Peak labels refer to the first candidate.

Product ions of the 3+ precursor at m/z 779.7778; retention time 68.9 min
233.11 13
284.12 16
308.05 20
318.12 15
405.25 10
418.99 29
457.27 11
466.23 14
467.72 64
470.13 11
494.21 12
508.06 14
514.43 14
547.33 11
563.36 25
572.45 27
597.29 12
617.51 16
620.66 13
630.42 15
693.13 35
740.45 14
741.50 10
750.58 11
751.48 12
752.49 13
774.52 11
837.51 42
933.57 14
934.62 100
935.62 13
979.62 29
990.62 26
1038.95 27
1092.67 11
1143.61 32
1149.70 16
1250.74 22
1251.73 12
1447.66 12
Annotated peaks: 318.12 -> y2, 740.45 -> y6, 837.51 -> y7, 934.62 -> y8, 467.72 -> y8++, 1447.66 -> y13, 990.62 -> y17++, 1038.95 -> y18++, 693.13 -> y18+++, 494.21 -> b8++, 233.11 -> a2, 935.62 -> y8 isotope
Ranked matches:
1. LFPPWIK(+8)PADTEPPPLLVYK(+8) | 0.90
Calculated monoisotopic mass: 2336.3155 Da | Error: -1.7 ppm | Intensity explained: 45% | Backbone bonds with an ion: 8 of 19

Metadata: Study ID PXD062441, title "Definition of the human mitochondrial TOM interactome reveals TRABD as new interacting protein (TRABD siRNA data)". Sample origin: Homo sapiens. SILAC-labelled HEK293 Flp-In T-REx cells, siRNA knockdown for 72 h, equal lysate amounts mixed, urea lysis, reduction/alkylation, tryptic in-solution digestion; Vanquish Neo UHPLC coupled to Orbitrap Ascend Tribrid. Experimental condition: strain: HEK293 Flp-In T-REx; material: whole cell lysate; medium: SILAC DMEM high glucose with 10% dialyzed FBS; time: 72 h after siRNA transfection; silac mix: TRABD siRNA versus non-targeting siRNA. Proteins were digested with trypsin. Acquisition details: instrument Orbitrap Ascend, fragmentation HCD. Fragment tolerance: 0.5 m/z.